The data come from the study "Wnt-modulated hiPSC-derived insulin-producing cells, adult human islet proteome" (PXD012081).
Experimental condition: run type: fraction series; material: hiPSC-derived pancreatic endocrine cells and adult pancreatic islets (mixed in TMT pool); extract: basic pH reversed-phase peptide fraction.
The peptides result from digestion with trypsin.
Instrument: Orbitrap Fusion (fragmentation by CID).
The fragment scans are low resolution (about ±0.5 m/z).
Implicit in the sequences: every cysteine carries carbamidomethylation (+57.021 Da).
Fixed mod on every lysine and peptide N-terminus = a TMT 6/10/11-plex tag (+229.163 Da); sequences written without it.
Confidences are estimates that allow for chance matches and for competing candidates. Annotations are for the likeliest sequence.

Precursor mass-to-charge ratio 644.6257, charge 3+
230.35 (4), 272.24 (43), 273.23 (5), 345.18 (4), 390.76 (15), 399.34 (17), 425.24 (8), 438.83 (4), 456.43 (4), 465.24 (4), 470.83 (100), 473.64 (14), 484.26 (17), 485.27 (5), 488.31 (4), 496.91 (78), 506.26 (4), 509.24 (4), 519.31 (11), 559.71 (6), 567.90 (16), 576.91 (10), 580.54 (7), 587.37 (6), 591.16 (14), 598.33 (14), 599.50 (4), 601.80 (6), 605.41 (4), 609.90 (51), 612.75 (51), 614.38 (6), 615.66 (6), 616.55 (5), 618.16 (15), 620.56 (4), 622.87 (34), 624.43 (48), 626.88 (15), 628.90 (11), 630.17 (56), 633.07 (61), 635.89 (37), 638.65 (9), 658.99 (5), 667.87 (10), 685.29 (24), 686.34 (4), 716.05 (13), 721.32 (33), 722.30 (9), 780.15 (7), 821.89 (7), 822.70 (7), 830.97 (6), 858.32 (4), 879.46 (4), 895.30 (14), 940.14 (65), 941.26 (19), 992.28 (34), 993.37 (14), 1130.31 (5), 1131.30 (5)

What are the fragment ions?
y2 +PR 272.24 | y4 +PD 484.26 | y5 +N 598.33 | y6 +S 685.29 | y8 +PL 895.30 | y9 +P 992.28 | y9²⁺ 496.91 | y10²⁺ +C 576.91 | b2 +EM[Oxidation] 506.26 | b4 +CN 780.15 | b5 +C 940.14 | b5²⁺ 470.83 | b6²⁺ +P 519.31 | b8²⁺ +PL 624.43 | b9²⁺ +S 667.87 | b12²⁺ +NPD 830.97 | b13²⁺ +P 879.46 | b10-H2O²⁺ 716.05 | b12-H2O²⁺ 821.89 | y7-H2O²⁺ or b4²⁺ 390.76 | b7²⁺ or y10-H2O²⁺ 567.90 | precursor-H2O³⁺ 638.65 | y4 M+1 485.27 | y5 M+1 599.50 | y6 M+1 686.34 | b5 M+1 941.26 | y9 M+1 993.37

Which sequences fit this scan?
1) EM[Oxidation]CNCPPLSNPDPR, almost certain, 99%

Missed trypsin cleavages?
Zero missed sites.

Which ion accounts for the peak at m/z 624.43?
For m/z 624.43, the assignment is b8²⁺: the first 8 residues (EMCNCPPL), charge 2+.

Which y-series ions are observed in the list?
y2, y4, y5, y6, y8, y9 and y10.

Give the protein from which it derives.
Metalloendopeptidase OMA1, mitochondrial (OMA1, Q96E52), residues 461 to 474.